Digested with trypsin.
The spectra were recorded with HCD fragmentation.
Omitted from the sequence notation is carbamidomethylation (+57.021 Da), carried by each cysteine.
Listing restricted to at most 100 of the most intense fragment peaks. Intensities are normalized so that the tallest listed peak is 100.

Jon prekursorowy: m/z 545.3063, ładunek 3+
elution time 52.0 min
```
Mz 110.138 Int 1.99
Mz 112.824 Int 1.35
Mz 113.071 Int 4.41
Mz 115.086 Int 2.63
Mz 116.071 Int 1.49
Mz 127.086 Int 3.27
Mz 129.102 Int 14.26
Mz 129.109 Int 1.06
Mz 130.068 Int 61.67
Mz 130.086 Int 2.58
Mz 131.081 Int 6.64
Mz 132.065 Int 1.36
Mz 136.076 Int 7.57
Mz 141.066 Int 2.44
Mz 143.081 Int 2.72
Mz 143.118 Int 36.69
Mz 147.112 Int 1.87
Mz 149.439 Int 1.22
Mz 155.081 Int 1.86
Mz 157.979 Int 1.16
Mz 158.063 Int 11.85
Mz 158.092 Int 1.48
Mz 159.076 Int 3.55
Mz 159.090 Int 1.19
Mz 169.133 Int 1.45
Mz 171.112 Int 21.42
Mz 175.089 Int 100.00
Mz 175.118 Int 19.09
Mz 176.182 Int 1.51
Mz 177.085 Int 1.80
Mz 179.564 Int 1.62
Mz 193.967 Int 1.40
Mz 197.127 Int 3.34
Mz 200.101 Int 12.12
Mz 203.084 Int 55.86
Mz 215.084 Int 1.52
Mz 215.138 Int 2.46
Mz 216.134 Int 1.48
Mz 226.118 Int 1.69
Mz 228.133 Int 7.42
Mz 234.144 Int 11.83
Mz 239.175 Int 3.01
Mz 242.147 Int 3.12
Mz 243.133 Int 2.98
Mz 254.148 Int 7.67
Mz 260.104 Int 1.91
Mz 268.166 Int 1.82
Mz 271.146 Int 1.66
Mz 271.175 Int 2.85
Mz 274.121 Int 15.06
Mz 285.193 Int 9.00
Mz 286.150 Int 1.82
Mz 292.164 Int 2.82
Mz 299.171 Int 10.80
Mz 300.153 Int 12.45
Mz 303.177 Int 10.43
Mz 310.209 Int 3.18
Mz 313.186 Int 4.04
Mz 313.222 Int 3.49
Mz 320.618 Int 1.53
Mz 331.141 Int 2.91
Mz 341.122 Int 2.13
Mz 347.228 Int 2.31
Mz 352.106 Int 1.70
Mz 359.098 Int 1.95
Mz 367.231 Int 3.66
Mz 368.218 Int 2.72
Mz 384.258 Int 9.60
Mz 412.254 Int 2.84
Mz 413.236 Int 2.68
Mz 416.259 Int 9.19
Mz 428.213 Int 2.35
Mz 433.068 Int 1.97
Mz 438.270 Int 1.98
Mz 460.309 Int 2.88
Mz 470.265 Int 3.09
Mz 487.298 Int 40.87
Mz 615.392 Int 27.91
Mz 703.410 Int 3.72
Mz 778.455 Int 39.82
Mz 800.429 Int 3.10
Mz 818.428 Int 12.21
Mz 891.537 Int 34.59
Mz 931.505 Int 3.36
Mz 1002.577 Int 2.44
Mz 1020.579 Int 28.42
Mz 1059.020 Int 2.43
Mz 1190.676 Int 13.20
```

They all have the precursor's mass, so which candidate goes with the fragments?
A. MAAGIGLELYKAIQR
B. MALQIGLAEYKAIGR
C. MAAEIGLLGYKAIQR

Answer: A

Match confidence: near certain
Identified fragments: int AA-CO at 115.086, imm Y at 136.076, int AA at 143.081, int GI-CO at 143.118, y1-NH3 at 158.092, int GI at 171.112, a2 at 175.089, y1 at 175.118, int AAG at 200.101, b2 at 203.084, int LE-CO at 215.138, int GIG at 228.133, int IQ at 242.147, int LE at 243.133, b3 at 274.121, y2-NH3 at 286.150, int YK at 292.164, int AGIG at 299.171, int GLE at 300.153, y2 at 303.177, int AIQ at 313.186, int KAI at 313.222, b4 at 331.141, int IGLE at 413.236, y3 at 416.259, y4-NH3 at 470.265, y4 at 487.298, y5 at 615.392, y6 at 778.455, y7 at 891.537, y8-H2O at 1002.577, y8 at 1020.579, y10 at 1190.676